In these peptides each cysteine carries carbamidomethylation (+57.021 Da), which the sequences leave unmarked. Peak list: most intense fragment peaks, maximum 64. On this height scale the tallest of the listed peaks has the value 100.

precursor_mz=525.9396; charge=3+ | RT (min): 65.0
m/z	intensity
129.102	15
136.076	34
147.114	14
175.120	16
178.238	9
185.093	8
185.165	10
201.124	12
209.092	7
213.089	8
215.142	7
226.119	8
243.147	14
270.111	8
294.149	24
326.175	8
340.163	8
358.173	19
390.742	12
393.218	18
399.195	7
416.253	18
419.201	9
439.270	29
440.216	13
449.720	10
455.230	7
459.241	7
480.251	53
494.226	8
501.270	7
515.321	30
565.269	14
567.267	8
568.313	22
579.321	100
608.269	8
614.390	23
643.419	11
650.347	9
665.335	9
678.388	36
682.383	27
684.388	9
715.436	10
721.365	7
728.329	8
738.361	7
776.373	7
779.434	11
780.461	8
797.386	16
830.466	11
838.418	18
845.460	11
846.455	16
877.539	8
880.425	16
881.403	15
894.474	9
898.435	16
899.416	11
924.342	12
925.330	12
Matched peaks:
147.114	y1
294.149	y2
393.218	y3
480.251	y4
579.321	y5
678.388	y6
779.434	y7
894.474	y8
243.147	b2
358.173	b3
455.230	b4
568.313	b5
797.386	b7
399.195	b7 2+
898.435	b8
449.720	b8 2+
129.102	y1-H2O
416.253	y4-CH4SO
515.321	y5-CH4SO
614.390	y6-CH4SO
715.436	y7-CH4SO
830.466	y8-CH4SO
226.119	b2-NH3
340.163	b3-H2O
665.335	b6-NH3
880.425	b8-H2O
881.403	b8-NH3
185.093	DP-CO internal
201.124	TV internal
213.089	DP internal
326.175	DPL internal
440.216	DPLN internal
Candidate: NKDPLNDTVVSVM[+15.9949]K (prob. 99%)
Error: -0.3 ppm
Protein: Myosin-1 (myo-1, P02567)
Organism: Caenorhabditis elegans
Order not shown by the fragments: N1-K2

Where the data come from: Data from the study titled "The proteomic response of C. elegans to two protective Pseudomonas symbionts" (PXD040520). The sample was obtained from Caenorhabditis elegans. Sample details: material: whole body; genotype: wild type; treatment: Escherichia coli OP50 (control); time: 12 h post L4 (young adult); medium: peptone-free medium plates. The proteins were cleaved with trypsin. Instrument: Orbitrap Fusion Lumos, HCD.